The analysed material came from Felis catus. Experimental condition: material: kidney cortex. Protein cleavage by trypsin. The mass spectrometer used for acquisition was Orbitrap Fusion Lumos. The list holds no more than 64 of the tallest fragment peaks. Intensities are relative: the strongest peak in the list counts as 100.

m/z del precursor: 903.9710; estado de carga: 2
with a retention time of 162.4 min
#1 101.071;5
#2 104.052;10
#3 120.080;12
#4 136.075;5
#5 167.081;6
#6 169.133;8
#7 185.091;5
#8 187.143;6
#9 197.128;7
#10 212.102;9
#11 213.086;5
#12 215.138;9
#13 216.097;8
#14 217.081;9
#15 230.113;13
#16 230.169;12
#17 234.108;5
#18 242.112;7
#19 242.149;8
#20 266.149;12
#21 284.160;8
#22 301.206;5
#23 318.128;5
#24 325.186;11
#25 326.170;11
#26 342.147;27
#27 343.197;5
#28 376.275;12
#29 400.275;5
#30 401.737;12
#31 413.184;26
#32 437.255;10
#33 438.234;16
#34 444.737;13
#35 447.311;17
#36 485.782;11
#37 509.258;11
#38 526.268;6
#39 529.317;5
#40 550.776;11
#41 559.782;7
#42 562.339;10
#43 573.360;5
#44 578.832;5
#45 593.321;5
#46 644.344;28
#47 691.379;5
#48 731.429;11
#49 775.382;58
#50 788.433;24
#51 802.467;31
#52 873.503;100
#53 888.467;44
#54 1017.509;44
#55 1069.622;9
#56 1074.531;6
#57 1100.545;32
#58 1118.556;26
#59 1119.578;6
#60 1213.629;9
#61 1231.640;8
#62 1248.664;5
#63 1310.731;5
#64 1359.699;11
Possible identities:
1. (tmt)-AVEDMLETLQITQS | 0.99
Molecular formula: C74[13C]4H132N17[15N]O28S; Calculated mass: 1805.9284 Da; Precursor mass error: -0.5 ppm; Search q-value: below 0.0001; From protein: ER membrane protein complex subunit 2 (EMC2, A0ABI7WE82); Residues: 284-297; Organism: Felis catus
What each peak is: immonium Q at 101.071; immonium M at 104.052; y2-H2O at 216.097; y2-NH3 at 217.081; whole tag at 230.169; y2 at 234.108; b1 at 301.206; y3-NH3 at 318.128; internal TLQ-H2O at 325.186; internal TLQ at 343.197; b2 at 400.275; b3 at 529.317; b4 at 644.344; b5 at 775.382; b6 at 888.467; b7 at 1017.509; b8-H2O at 1100.545; b8 at 1118.556; b9-H2O at 1213.629; b9 at 1231.640; b10 at 1359.699